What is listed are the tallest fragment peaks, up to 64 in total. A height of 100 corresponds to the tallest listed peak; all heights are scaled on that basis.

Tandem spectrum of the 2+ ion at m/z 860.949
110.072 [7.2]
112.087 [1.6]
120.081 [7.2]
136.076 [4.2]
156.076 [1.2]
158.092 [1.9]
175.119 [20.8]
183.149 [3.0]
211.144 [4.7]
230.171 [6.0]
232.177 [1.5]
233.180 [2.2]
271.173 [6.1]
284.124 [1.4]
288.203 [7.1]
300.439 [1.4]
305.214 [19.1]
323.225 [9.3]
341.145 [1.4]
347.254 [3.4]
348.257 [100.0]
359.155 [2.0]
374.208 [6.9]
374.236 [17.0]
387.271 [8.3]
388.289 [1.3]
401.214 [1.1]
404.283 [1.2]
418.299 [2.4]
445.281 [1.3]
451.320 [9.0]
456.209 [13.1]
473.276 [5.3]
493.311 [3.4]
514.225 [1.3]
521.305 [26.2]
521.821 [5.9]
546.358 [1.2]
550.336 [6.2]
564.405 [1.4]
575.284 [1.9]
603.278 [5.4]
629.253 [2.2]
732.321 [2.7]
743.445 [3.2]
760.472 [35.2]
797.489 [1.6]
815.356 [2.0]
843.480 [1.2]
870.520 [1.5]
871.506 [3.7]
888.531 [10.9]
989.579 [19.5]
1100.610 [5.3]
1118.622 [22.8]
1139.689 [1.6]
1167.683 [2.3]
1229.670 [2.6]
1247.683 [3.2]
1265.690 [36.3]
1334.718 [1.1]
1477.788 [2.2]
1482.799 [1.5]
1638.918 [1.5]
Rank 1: [TMTpro]-C[Trioxidation]FETQPLYVIR
Confidence in the match: highly likely
Theoretical neutral mass: 1719.8826 Da
Matched intensity: 55%
Bonds covered: 9 of 10
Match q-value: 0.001
Protein's organism: Homo sapiens
Observed mass: 1719.883 Da
Residues the ladder does not order: P6-L7
Marked peaks: 175.119: y1 | 288.203: y2 | 387.271: y3 | 550.336: y4 | 760.472: y6 | 888.531: y7 | 989.579: y8 | 1118.622: y9 | 1265.690: y10 | 456.209: b1 | 603.278: b2 | 732.321: b3 | 158.092: y1-NH3 | 271.173: y2-NH3 | 743.445: y6-NH3 | 871.506: y7-NH3 | 1100.610: y9-H2O | 1247.683: y10-H2O | 815.356: b4-H2O | 575.284: a2 | 183.149: PL-CO internal | 211.144: PL internal | 341.145: ETQ-H2O internal | 359.155: ETQ internal | 374.208: PLY internal | 473.276: PLYV internal | 112.087: Imm-R-NH3 | 120.081: Imm-F | 136.076: Imm-Y | 305.214: intact tag

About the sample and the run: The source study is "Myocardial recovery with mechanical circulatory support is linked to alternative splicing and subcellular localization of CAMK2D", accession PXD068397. Sample species: Homo sapiens. The protease used was trypsin. Data were collected on Q Exactive HF-X. Charge deconvolution was applied to those fragments whose charge was readable.